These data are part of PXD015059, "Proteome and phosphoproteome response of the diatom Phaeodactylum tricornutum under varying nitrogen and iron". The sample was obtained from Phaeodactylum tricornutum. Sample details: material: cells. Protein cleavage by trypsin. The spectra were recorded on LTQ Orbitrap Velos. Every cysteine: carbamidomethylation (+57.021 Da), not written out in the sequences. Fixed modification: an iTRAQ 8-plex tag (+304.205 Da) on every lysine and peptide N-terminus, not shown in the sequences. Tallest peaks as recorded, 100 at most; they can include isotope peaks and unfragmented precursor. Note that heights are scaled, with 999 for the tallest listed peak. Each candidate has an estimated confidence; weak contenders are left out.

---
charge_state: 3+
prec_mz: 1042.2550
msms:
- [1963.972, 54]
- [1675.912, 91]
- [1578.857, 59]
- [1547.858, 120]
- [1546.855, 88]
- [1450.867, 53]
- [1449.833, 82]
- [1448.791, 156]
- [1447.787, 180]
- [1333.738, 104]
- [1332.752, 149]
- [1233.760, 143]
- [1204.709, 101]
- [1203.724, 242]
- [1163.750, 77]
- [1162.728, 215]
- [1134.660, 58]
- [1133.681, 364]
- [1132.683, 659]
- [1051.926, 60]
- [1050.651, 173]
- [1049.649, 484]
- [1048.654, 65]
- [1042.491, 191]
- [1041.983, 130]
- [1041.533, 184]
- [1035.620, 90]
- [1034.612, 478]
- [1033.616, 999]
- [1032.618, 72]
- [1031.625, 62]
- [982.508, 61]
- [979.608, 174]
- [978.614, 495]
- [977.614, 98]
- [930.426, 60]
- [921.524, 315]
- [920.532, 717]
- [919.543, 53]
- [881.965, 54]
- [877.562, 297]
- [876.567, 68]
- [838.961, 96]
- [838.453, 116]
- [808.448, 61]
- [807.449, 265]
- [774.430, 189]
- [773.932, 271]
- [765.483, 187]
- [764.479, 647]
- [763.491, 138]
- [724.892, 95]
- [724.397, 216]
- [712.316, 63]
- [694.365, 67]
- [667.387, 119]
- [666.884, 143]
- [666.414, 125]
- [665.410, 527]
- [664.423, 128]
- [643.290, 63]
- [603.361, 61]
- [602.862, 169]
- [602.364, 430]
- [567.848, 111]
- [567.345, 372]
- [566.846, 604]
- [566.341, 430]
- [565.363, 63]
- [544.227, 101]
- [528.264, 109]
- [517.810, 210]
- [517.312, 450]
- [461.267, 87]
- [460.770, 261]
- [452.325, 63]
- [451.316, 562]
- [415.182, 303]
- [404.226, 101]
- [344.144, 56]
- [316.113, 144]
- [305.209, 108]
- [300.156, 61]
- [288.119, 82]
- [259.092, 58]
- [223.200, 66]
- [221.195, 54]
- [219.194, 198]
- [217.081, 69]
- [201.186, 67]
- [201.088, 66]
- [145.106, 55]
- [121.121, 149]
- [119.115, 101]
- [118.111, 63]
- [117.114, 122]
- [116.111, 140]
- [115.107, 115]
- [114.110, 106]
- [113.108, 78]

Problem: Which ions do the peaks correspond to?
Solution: y1 (451.316); y2 (566.341); y3 (665.410); y4 (764.479); y5 (877.562); y6 (978.614); y7 (1049.649); y8 (1162.728); y9 (1233.760); y11 (1449.833); b4 (694.365); b5 (807.449); b6 (920.532); b7 (1033.616); b8 (1132.683); b9 (1203.724); b10 (1332.752); b11 (1447.787); b12 (1546.855); b13 (1675.912); y7-H2O (1031.625); y7-NH3 (1032.618); internal AE (201.088); internal ES (217.081); internal SEA (288.119); internal VAE (300.156); internal AED (316.113); internal EDV (344.144); internal VAED (415.182); cleaved tag (305.209); reporter (113.108); reporter (114.110); reporter (115.107); reporter (116.111); reporter (117.114); reporter (118.111); reporter (119.115); reporter (121.121); y3 isotope (666.414); y4 isotope (765.483); b5 isotope (808.448); b7 isotope (1034.612); b7 2nd isotope (1035.620); y7 isotope (1050.651); b8 isotope (1133.681); b11 isotope (1448.791); b12 isotope (1547.858)

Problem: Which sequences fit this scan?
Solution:
1. SQSSLLIVAEDVESEALATLVVN[Deamidated]K (confidence 99%)